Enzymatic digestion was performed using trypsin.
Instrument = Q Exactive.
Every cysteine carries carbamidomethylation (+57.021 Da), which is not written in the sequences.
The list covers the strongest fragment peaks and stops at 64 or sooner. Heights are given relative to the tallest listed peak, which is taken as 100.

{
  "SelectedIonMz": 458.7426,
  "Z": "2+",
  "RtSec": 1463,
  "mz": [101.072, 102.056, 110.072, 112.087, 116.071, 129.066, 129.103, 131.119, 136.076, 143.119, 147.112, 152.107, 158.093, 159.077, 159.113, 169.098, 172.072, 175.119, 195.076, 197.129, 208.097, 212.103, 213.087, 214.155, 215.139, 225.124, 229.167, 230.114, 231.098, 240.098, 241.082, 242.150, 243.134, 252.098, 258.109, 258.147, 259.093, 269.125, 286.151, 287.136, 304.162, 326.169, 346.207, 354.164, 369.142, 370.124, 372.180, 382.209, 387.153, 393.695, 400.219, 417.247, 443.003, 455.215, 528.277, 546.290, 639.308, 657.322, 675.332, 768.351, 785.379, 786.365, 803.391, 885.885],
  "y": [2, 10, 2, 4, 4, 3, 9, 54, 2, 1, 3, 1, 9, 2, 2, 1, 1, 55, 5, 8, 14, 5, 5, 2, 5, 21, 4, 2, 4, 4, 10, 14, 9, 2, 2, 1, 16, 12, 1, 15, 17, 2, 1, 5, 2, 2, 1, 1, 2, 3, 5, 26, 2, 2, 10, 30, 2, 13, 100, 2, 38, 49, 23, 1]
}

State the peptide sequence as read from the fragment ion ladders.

Charge 2+ and m/z 458.7426 put the neutral mass of the precursor at 915.471 Da.

In the y series, reading runs from the C-terminus and begins at water plus a proton (19.018):
y1 175.119: +156.101 = R
y2 304.162: +129.043 = E
y3 417.247: +113.085 = L/I
y4 546.290: +129.043 = E
y5 675.332: +129.042 = E
y6 803.391: +128.059 = Q
From the last y ion to the whole peptide (MH+): 113.09 = L/I

Calculated mass 915.466 Da; matched peptide LQEEIER. Note that the steps do not separate L from I.

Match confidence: 0.95
Annotation:
101.072,Imm-Q
102.056,Imm-E
112.087,Imm-R-NH3
158.093,y1-NH3
175.119,y1
214.155,a2
215.139,int(EI-CO)
225.124,b2-NH3
230.114,int(QE-CO)
231.098,int(EE-CO)
240.098,int(QE-H2O)
241.082,int(EE-H2O)
242.150,b2
243.134,int(EI)
258.109,int(QE)
259.093,int(EE)
286.151,y2-H2O
287.136,y2-NH3
304.162,y2
354.164,b3-NH3
369.142,int(QEE-H2O)
372.180,int(EEI)
387.153,int(QEE)
400.219,y3-NH3
417.247,y3
528.277,y4-H2O
546.290,y4
657.322,y5-H2O
675.332,y5
785.379,y6-H2O
786.365,y6-NH3
803.391,y6